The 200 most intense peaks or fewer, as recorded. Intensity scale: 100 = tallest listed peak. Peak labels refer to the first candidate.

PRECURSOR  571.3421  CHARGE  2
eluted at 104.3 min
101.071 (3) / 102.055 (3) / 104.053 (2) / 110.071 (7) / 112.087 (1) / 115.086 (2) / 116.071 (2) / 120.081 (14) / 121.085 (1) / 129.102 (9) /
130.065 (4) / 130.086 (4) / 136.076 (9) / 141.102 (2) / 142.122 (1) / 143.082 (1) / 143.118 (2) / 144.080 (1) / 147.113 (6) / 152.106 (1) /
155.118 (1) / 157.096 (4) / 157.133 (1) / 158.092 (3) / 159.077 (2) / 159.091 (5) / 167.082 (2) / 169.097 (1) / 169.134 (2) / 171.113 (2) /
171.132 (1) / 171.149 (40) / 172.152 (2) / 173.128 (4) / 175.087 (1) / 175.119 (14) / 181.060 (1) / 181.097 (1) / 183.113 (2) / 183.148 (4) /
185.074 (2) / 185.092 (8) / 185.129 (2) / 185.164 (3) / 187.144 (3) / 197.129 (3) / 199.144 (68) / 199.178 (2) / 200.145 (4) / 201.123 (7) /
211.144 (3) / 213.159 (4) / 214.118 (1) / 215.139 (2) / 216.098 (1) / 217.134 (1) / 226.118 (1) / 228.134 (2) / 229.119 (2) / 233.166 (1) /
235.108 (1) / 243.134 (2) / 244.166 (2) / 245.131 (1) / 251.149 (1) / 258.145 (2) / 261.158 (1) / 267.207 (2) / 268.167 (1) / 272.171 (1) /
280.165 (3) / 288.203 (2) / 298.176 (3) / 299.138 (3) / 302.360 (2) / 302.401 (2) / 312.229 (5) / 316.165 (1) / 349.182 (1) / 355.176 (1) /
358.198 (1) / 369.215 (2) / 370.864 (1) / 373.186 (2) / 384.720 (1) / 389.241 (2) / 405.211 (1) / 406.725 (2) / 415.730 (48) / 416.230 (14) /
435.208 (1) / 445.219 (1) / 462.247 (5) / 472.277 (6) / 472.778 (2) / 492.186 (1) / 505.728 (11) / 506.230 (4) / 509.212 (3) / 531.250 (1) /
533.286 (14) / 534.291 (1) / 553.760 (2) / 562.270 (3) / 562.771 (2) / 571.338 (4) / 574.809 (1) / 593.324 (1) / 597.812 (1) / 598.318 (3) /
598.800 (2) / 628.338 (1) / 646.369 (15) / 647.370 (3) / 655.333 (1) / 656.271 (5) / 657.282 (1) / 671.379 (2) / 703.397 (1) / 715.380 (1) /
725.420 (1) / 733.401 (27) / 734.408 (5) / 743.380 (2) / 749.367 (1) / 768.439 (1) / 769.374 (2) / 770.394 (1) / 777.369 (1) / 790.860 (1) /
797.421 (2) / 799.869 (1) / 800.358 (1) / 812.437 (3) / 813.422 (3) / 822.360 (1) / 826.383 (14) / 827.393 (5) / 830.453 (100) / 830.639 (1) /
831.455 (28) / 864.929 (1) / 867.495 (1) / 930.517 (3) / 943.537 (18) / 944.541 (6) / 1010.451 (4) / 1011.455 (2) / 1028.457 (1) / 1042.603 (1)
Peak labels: 175.119 is y1; 288.203 is y2; 462.247 is y3; 533.286 is y4; 646.369 is y5; 733.401 is y6; 830.453 is y7; 415.730 is y7++; 943.537 is y8; 472.277 is y8++; 1042.603 is y9; 199.144 is b2; 312.229 is b3; 158.092 is y1-NH3; 445.219 is y3-NH3; 358.198 is y6-H2O++; 812.437 is y7-H2O; 813.422 is y7-NH3; 406.725 is y7-H2O++; 171.149 is a2; 571.338 is parent++; 157.096 is PS-CO internal; 157.133 is LA-CO internal; 167.082 is PS-H2O internal; 173.128 is SL-CO internal; 183.113 is SL-H2O internal; 183.148 is LP-CO internal; 185.092 is PS internal; 185.129 is LA internal; 185.164 is VL-CO internal; 201.123 is SL internal; 211.144 is LP internal; 213.159 is VL internal; 280.165 is LPS-H2O internal; 298.176 is LPS internal; 369.215 is PSLA internal; 112.087 is immonium R-NH3; 172.152 is a2 isotope; 200.145 is b2 isotope; 416.230 is y7++ isotope; 472.778 is y8++ isotope; 534.291 is y4 isotope; 647.370 is y5 isotope; 734.408 is y6 isotope; 831.455 is y7 isotope; 944.541 is y8 isotope
Likeliest peptide: VVLPSLAC[Propionamide]LR (highly likely)
PTMs: propionamide on C8; Molecular formula: C51H92N14O13S; Precursor mass error: +0.7 ppm; Matched intensity: 67%; Cleavages seen: 9 of 9; Observed mass: 1140.670 Da; Order not shown by the fragments: none

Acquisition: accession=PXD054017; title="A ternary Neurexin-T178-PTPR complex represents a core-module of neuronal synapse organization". Species in the dataset: Mus musculus and Rattus norvegicus. Conditions of this sample: material: brain membrane fraction; treatment: none (input membranes); method: Q Exactive HF-X, HCD top25. Digested with trypsin. Fragmentation: HCD.